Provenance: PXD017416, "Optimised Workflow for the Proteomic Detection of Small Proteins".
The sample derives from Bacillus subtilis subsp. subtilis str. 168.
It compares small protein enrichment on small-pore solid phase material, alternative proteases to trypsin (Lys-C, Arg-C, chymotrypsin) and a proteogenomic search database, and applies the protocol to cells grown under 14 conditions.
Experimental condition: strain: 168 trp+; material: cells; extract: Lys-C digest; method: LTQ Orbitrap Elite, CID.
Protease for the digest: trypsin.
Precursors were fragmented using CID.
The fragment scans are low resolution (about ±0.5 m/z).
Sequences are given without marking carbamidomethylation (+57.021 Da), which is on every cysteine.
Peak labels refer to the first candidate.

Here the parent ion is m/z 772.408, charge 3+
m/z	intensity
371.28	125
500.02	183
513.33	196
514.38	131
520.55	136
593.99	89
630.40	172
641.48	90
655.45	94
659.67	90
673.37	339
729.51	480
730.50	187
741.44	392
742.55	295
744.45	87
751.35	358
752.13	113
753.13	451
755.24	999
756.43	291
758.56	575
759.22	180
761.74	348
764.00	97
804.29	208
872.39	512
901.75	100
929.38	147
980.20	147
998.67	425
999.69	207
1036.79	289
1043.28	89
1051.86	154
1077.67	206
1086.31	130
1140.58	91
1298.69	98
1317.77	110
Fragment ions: 513.33 y_4; 641.48 y_5 +Q; 998.67 y_8 +PLF; 500.02 y_8^2; 751.35 y_13^2; 1086.31 y_20^2; 593.99 b_13^2; 1317.77 b_14 +M; 659.67 b_14^2; 980.20 b_19^2; 1036.79 b_20^2 +L; 999.69 y_8 iso1
Candidate peptides:
1. SGGGVRPGFEGGQMPLFQRLPK (confidence 99%)
PTMs: none | Calculated monoisotopic mass: 2314.2005 Da | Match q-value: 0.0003 | Order taken from the database: S1-G2, G3-F9, E10-Q13, P15-F17, P21-K22